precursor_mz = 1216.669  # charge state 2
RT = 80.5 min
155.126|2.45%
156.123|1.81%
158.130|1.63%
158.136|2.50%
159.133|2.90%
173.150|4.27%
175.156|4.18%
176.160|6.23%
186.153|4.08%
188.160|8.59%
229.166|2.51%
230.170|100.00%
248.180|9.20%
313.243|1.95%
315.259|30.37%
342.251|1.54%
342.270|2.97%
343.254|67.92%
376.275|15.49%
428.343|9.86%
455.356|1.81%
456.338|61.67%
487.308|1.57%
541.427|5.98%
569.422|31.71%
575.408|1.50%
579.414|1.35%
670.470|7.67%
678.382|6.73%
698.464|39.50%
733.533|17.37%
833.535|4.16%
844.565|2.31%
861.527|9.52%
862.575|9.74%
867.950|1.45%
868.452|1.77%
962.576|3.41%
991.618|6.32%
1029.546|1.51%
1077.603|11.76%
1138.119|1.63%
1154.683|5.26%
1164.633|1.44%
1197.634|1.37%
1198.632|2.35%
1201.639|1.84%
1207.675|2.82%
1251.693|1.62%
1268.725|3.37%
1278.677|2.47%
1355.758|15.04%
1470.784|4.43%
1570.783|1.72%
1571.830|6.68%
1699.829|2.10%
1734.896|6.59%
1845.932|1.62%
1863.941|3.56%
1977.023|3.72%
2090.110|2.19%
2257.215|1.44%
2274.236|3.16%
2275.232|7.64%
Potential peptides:
#1 (tmt)-LLLEYTDSNYEEK(tmt)K(tmt) 0.99
PTMs: a TMT 6/10/11-plex tag on the N-terminus, a TMT 6/10/11-plex tag on K13 and a TMT 6/10/11-plex tag on K14
Calculated monoisotopic mass: 2431.3455 Da
Explained intensity: 86%
Neutral mass: 2431.323 Da
Peaks accounted for: 230.170 = cleaved tag; 343.254 = b_1; 456.338 = b_2; 698.464 = b_4; 569.422 = b_3; 315.259 = a_1; 733.533 = y_2; 376.275 = y_1; 1355.758 = y_7; 1077.603 = b_7; 428.343 = a_2; 862.575 = y_3; 861.527 = b_5; 670.470 = a_4; 678.382 = y_7²⁺; 1571.830 = y_9; 1734.896 = y_10; 991.618 = y_4; 541.427 = a_3; 1154.683 = y_5; 1470.784 = y_8; 833.535 = a_5; 1977.023 = y_12; 1863.941 = y_11; 962.576 = b_6; 1268.725 = y_6; 1207.675 = parent-H2O²⁺; 1278.677 = b_9; 844.565 = y_3-H2O; 2090.110 = y_13; 1699.829 = b_12; 868.452 = y_10²⁺+i; 1570.783 = b_11; 1251.693 = y_6-NH3; 1845.932 = y_11-H2O; 487.308 = internal-EK(tmt); 867.950 = y_10²⁺; 1164.633 = b_8

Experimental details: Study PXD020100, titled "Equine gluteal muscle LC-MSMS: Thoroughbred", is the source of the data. Origin (species): Equus caballus. The sample: strain: Thoroughbred; material: gluteus medius muscle; mixed groups: 5 RER-susceptible and 5 control horses in one TMT11 multiplex. The peptides result from digestion with trypsin. MS/MS acquired on Q Exactive HF.